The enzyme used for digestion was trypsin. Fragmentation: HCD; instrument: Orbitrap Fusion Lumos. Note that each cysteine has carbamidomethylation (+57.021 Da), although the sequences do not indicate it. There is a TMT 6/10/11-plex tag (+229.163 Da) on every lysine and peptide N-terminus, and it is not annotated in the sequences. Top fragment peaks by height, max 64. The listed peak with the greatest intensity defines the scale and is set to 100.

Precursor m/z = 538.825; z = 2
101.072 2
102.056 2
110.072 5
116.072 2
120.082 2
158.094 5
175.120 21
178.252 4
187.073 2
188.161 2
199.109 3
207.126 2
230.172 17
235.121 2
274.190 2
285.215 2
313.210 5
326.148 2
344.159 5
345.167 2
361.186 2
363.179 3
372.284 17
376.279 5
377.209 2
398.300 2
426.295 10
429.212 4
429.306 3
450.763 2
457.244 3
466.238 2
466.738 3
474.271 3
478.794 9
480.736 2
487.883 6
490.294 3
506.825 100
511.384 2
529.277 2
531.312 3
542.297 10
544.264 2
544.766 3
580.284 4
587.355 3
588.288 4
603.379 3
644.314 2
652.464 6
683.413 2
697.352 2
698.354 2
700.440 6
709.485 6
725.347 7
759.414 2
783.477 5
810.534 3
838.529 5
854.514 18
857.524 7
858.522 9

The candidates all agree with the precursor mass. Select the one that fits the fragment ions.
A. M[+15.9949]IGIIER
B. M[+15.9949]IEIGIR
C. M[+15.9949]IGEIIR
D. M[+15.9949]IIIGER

M[+15.9949]IIIGER, labeled D.

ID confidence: almost certain
Peak identities: 102.056: immonium E; 158.094: y1-NH3; 175.120: y1; 230.172: tag ion; 344.159: y3-NH3; 361.186: y3; 377.209: b1; 426.295: b2-CH4SO; 457.244: y4-NH3; 474.271: y4; 490.294: b2; 506.825: p-CH4SO 2+; 587.355: y5; 603.379: b3; 652.464: b4-CH4SO; 683.413: y6-NH3; 700.440: y6; 709.485: b5-CH4SO; 838.529: b6-CH4SO